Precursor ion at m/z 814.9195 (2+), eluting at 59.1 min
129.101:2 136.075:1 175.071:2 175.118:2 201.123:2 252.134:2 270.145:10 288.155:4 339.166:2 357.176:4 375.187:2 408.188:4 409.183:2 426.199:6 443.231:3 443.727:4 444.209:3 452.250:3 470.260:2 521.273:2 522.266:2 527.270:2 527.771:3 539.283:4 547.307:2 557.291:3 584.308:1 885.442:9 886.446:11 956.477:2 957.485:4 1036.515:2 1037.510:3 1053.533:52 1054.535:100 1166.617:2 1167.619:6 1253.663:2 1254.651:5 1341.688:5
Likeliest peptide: SSLSSLPAPQNEIER at M+1
Assignment confidence: 90%
Mods: none; Formula: C68H114N20O26; Explained intensity: 80%; Measured neutral mass: 1627.824 Da (M+1 peak); Order taken from the database: P9-E14
What each peak is: y1+ 175.118; y7+ 885.442; y8+ 956.477; y9+ 1053.533; y9++ 527.270; y10+ 1166.617; b2+ 175.071; b3+ 288.155; b4+ 375.187; y9-NH3+ 1036.515; b3-H2O+ 270.145; b4-H2O+ 357.176; b5-H2O+ 444.209; b6-H2O+ 557.291; y9++ isotope 527.771; y7+ isotope 886.446; y8+ isotope 957.485; y9-NH3+ isotope 1037.510; y9+ isotope 1054.535; y10+ isotope 1167.619

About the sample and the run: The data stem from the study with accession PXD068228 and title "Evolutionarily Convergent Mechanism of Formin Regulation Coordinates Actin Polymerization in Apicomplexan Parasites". Sample: Toxoplasma gondii ME49. The sample: strain: ME49; extract: in-gel tryptic digest. Digestion protease: trypsin. Instrument of acquisition: Orbitrap Eclipse.